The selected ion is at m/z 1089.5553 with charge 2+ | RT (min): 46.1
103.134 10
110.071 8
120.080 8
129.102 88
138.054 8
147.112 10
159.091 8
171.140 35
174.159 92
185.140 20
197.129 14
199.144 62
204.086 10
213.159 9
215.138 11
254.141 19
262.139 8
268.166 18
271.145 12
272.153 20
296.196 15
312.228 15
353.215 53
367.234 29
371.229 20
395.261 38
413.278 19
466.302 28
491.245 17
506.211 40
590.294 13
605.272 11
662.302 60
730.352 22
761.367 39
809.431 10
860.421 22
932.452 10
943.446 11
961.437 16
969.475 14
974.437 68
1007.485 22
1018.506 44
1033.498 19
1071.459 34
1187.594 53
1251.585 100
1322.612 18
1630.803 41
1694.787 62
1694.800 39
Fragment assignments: 147.11 [y1], 262.14 [y2], 506.21 [y4], 605.27 [y5], 662.30 [y6], 761.37 [y7], 860.42 [y8], 1007.49 [y9], 1251.59 [y11], 1322.61 [y12], 1694.80 [y16], 199.14 [b2], 312.23 [b3], 413.28 [b4], 129.10 [y1-H2O], 1187.59 [y11-CH4SO], 395.26 [b4-H2O], 466.30 [b5-H2O], 120.08 [F immonium]
Sequence: VVITAPSSTAPM(ox)FVVGVN(deam)EDK
ID confidence: moderate
Competing matches: VVITAPSSTAP(ox)MFVVGVN(deam)EDK [very low]
The fragments leave the site open.
Neutral mass: 2177.096 Da

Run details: Protease used: trypsin.